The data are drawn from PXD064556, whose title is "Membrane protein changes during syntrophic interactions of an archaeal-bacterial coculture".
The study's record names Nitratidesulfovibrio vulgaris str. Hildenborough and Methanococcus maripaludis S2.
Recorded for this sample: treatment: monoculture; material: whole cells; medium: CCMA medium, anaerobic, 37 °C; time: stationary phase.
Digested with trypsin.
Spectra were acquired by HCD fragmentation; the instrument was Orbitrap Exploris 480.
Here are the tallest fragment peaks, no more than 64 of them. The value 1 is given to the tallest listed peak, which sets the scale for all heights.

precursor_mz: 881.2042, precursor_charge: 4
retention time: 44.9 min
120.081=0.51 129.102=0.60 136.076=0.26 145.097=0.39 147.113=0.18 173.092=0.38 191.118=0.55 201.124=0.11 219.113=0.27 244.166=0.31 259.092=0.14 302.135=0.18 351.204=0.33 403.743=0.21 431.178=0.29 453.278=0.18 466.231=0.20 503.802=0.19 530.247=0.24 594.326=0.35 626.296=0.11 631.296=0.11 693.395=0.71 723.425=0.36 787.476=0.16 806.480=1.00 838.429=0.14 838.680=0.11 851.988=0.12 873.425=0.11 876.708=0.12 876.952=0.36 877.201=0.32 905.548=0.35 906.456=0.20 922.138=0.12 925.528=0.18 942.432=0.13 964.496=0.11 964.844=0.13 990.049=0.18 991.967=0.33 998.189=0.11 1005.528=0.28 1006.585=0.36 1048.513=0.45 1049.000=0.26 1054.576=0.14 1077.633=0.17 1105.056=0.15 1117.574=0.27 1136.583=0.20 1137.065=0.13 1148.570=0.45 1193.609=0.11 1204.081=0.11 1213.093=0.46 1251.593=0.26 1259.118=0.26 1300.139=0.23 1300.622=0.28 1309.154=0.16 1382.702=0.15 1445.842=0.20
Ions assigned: 806.480 y7, 693.395 y6, 129.102 y1-H2O, 120.081 immonium F, 145.097 a2, 173.092 b2, 723.425 y14++, 876.952 p-NH3++++, 905.548 y8, 594.326 y5, 351.204 y3, 877.201 p-NH3++++ isotope, 431.178 b4, 1300.622 b23-NH3++, 1005.528 b9, 1251.593 b11, 136.076 immonium Y, 530.247 b5, 403.743 y7++, 906.456 b8, 1445.842 y14, 466.231 y4, 503.802 y9++, 990.049 y18++, 302.135 b3, 453.278 y8++, 147.113 y1, 925.528 y17++, 1077.633 y10, 787.476 y15++, 259.092 EE internal, 1054.576 y19++, 851.988 y16++, 631.296 b6, 1193.609 y21++, 964.496 y25+++, 998.189 y26+++, 201.124 VT internal, 626.296 b11++
Ranking:
1. TAEEVTKFVMDYEEFEKPVTAATVLVKDGFK (confident, 99%)
Calculated monoisotopic mass: 3520.7687 Da | Error: +5.4 ppm | Intensity explained: 64% | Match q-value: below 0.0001 | Protein's organism: Methanococcus maripaludis